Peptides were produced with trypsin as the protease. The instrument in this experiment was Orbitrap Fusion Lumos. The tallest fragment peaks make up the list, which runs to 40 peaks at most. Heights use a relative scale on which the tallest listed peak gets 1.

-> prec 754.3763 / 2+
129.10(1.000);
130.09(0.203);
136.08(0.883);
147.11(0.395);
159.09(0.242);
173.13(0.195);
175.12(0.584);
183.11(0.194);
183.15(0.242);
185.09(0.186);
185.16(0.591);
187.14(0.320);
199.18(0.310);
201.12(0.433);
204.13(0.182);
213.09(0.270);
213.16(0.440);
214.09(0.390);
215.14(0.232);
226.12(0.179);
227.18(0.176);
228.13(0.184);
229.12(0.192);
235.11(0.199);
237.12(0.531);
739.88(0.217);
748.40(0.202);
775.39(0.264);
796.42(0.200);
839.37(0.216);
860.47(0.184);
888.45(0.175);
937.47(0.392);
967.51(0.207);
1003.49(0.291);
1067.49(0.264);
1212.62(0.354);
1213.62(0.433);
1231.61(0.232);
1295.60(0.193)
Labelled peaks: 147.11 is y1 +K, 839.37 is y8, 1067.49 is y10 +DL, 1295.60 is y12 +EV, 213.16 is b2 +LV, 129.10 is y1-H2O, 130.09 is y1-NH3, 888.45 is y9-CH4SO, 1003.49 is y10-CH4SO, 185.16 is a2, 159.09 is immonium W
Call: LVEVDLWM[+15.9949]SGGGTK
Certainty: probable, 90%
PTMs: oxidation on M8
Chemical formula: C66H106N16O22S
Theoretical neutral mass: 1506.7388 Da
Mass error: -0.5 ppm
Share of listed intensity explained: 32%
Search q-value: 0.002
Precursor neutral mass: 1506.738 Da